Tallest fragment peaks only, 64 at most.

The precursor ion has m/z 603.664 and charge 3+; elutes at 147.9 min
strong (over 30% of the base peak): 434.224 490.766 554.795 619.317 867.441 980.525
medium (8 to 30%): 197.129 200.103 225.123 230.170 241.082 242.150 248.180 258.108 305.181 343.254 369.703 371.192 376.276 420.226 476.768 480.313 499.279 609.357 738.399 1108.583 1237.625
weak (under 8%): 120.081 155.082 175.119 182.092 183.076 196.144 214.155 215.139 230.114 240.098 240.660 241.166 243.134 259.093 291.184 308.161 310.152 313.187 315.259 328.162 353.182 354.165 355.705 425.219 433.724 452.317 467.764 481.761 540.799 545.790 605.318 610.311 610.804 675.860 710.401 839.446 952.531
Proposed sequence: [TMT6plex]-LHEEEIQELQAQI, probability 0.90
PTMs: a TMT 6/10/11-plex tag on the N-terminus
Calculated monoisotopic mass: 1807.9519 Da
Intensity explained: 79%
Cleavages seen: 9 of 12
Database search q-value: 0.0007
Protein: Vimentin (VIM, P08670)
Protein positions: 237-249
Organism: Homo sapiens
Precursor neutral mass: 1807.970 Da
Peptide ends: one end was not made by the enzyme
Assigned peaks: b1 = 343.254, b2 = 480.313, b2²⁺ = 240.660, b3 = 609.357, b3²⁺ = 305.181, b4 = 738.399, b4²⁺ = 369.703, b5 = 867.441, b5²⁺ = 434.224, b6 = 980.525, b6²⁺ = 490.766, b7 = 1108.583, b7²⁺ = 554.795, b8 = 1237.625, b8²⁺ = 619.317, b9²⁺ = 675.860, y2-H2O = 242.150, y2-NH3 = 243.134, y3-H2O = 313.187, b5-H2O²⁺ = 425.219, b6-H2O²⁺ = 481.761, b7-H2O²⁺ = 545.790, b8-H2O²⁺ = 610.311, b8-NH3²⁺ = 610.804, a1 = 315.259, a2 = 452.317, a4 = 710.401, a5 = 839.446, a6 = 952.531, internal QA = 200.103, internal QE-CO = 230.114, internal QE-H2O = 240.098, internal EE-H2O = 241.082, internal QE = 258.108, internal EE = 259.093, internal QAQ = 328.162, internal EIQ-H2O = 353.182, internal EIQ = 371.192, whole tag = 230.170

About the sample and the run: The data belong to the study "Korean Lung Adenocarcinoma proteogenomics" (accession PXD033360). The sample under study is from Homo sapiens. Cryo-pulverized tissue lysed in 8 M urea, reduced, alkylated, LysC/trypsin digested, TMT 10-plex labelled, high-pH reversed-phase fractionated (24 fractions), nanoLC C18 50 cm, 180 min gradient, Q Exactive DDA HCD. Conditions of this sample: material: lung tissue; clinical group: never-smoker lung adenocarcinoma without EGFR or ALK alteration; extract: tryptic peptides, high-pH reversed-phase fraction, global proteome; fraction: 5. Proteolysis was carried out with trypsin. Fragment spectra were generated by HCD and measured on Q Exactive.